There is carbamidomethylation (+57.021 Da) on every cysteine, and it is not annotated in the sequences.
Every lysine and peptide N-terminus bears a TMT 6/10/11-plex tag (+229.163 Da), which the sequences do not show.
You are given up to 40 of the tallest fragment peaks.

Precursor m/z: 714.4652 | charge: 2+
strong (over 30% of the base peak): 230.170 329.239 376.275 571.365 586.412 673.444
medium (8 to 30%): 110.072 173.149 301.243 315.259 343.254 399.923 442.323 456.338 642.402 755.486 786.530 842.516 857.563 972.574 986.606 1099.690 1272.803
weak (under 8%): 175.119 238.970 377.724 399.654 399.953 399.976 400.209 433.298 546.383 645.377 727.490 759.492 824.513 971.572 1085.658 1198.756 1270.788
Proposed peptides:
1. VIEALSPIK, probability 99%
Modified residues: only the fixed ones | Formula: C61[13C]8H120N12[15N]2O17 | Precursor error: -0.5 ppm | Share of listed intensity explained: 71% | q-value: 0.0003 | From protein: Dihydropyrimidine dehydrogenase [NADP(+)] (Dpyd, O89000) | Protein positions: 447-455 | Organism: Rattus norvegicus
Identified fragments:
- 230.170: cleaved tag
- 301.243: a1+
- 329.239: b1+
- 376.275: y1+
- 442.323: b2+
- 571.365: b3+
- 586.412: y3+
- 642.402: b4+
- 673.444: y4+
- 727.490: a5+
- 755.486: b5+
- 786.530: y5+
- 824.513: b6-H2O+
- 842.516: b6+
- 857.563: y6+
- 986.606: y7+
- 1099.690: y8+

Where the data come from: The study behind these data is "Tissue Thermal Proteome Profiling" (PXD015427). Species of origin: Rattus norvegicus. Enzyme used for proteolysis: trypsin. Mass spectrometer Q Exactive, fragmentation HCD.